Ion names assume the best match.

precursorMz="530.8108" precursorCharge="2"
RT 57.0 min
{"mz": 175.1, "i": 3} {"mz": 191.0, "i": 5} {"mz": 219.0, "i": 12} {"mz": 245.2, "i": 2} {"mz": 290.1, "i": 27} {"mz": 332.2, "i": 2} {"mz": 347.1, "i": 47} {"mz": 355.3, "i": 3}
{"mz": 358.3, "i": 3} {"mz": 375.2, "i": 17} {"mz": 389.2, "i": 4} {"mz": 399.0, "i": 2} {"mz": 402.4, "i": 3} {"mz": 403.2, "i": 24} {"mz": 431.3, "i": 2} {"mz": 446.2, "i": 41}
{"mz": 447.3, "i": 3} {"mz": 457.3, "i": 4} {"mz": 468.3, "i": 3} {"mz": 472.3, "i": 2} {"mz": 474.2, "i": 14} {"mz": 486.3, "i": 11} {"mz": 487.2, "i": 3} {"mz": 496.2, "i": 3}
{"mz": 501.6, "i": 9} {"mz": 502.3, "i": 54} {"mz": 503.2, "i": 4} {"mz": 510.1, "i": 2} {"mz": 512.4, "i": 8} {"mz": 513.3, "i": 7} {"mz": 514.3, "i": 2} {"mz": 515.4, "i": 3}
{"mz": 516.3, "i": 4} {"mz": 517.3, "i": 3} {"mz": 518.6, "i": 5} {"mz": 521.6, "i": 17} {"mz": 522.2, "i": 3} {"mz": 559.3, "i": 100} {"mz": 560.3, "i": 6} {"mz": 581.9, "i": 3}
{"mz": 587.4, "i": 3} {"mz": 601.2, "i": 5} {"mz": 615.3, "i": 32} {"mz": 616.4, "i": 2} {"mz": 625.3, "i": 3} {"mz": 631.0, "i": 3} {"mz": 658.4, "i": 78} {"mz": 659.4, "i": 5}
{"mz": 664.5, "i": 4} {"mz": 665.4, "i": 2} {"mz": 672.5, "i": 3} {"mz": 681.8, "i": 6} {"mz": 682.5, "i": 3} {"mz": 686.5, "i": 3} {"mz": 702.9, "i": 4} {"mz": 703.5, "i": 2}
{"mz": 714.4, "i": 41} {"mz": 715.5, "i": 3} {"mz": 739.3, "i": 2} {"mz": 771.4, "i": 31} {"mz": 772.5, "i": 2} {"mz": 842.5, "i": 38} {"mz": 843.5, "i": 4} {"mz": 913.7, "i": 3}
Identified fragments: 559.3 y5+ | 658.4 y6+ | 502.3 b5+ | 347.1 y3+ | 446.2 y4+ | 714.4 b7+ | 842.5 y8+ | 615.3 b6+ | 771.4 y7+ | 290.1 y2+ or b3+ | 403.2 b4+ | 375.2 a4+ | 521.6 p-H2O++ | 219.0 b2+ | 560.3 y5+ isotope | 659.4 y6+ isotope | 191.0 a2+ | 503.2 b5+ isotope | 843.5 y8+ isotope | 457.3 y9++ | 715.5 b7+ isotope | 447.3 y4+ isotope | 175.1 y1+ | 772.5 y7+ isotope | 616.4 b6+ isotope
Peptide call: FAALVIVGDR (99%)
Modified residues: none | Elemental formula: C49H81N13O13 | Calculated mass: 1059.6077 Da | Mass error: -0.6 ppm | Intensity explained: 80% | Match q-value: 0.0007 | Residues whose order the peaks leave open: G8-D9

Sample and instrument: Proteolysis was carried out with trypsin. Mass spectrometer LTQ Orbitrap Velos, fragmentation CID. Fragments were measured at unit resolution, so match them within 0.5 m/z.